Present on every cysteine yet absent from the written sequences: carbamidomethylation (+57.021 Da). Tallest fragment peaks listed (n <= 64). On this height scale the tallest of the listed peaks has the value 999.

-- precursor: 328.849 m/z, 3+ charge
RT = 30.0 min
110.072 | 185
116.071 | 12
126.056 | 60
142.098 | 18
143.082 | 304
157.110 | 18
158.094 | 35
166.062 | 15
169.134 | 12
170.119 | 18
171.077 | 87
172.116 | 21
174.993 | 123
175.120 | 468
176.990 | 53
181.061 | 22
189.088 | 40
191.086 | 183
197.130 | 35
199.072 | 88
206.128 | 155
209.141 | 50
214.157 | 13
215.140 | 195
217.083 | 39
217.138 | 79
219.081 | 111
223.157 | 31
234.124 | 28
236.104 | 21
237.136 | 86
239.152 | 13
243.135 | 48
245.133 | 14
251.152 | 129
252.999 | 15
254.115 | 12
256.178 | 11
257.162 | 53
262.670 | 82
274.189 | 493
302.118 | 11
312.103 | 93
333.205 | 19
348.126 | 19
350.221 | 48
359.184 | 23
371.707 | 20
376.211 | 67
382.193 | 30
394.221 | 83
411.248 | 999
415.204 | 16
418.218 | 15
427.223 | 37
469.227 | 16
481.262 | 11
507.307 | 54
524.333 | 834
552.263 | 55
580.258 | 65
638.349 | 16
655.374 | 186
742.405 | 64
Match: IESMLHVR
Assignment confidence: 99%
Modifications: none
Molecular formula: C42H73N13O12S
Calculated monoisotopic mass: 983.5222 Da
Matched intensity: 80%
Species: Homo sapiens
Precursor neutral mass: 983.525 Da
Order not shown by the fragments: I1-E2
Assigned peaks: immonium H 110.07; y(1)-H2O 157.11; y(1)-NH3 158.09; y(1) 175.12; int(ES-CO) 189.09; int(SM-CO) 191.09; int(ES-H2O) 199.07; y(3)++ 206.13; int(HV-CO) 209.14; a(2) 215.14; int(ES) 217.08; int(ML-CO) 217.14; int(SM) 219.08; int(LH-CO) 223.16; int(HV) 237.14; b(2) 243.14; int(ML) 245.13; int(LH) 251.15; y(2)-H2O 256.18; y(2)-NH3 257.16; y(4)++ 262.67; y(2) 274.19; int(ESM) 348.13; int(LHV) 350.22; y(6)++ 371.71; int(MLH) 382.19; y(3)-NH3 394.22; y(3) 411.25; y(7)-H2O++ 427.22; int(SMLH) 469.23; int(MLHV) 481.26; y(4)-NH3 507.31; y(4) 524.33; y(5)-NH3 638.35; y(5) 655.37; y(6) 742.41

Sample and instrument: The sample analysed here came from Homo sapiens. The spectra were recorded with HCD fragmentation.